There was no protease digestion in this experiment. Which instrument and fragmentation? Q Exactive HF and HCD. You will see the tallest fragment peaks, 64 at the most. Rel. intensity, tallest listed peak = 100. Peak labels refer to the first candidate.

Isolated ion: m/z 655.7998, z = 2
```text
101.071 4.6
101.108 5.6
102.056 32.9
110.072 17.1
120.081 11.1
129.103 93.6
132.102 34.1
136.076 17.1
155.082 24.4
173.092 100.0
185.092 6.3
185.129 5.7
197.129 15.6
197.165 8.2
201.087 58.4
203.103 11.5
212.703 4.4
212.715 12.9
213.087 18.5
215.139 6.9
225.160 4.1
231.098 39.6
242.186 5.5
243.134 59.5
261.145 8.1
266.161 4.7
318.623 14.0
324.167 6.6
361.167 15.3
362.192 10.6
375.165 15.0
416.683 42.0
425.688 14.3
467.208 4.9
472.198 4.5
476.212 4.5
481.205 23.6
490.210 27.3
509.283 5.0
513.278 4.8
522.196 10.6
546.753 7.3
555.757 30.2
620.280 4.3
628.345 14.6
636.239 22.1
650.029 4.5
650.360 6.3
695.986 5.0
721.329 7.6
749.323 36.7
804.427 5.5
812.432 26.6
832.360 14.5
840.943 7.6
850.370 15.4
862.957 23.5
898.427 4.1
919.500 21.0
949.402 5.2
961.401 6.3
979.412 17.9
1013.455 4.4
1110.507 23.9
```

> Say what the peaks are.
a2+ = 173.092; y2-H2O+ = 243.134; b2+ = 201.087; y1+ = 132.102; immonium E = 102.056; y10++ = 555.757; y10+ = 1110.507; int(PDGDHN) = 636.239; immonium H = 110.072; y3+ = 362.192; int(PDGDH) = 522.196; y2+ = 261.145; y10-H2O++ = 546.753; b9+ = 949.402; y9+ = 1013.455; y11++ = 620.280; y8+ = 898.427

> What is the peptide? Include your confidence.
AEPDGDHNITEL
Estimated confidence: 0.99

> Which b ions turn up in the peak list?
b2 and b9.

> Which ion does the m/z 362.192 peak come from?
For m/z 362.192, the assignment is y3+: the last 3 residues (TEL), charge 1+.

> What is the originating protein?
Suppressor of SWI4 1 homolog (PPAN, Q9NQ55), residues 242 to 253.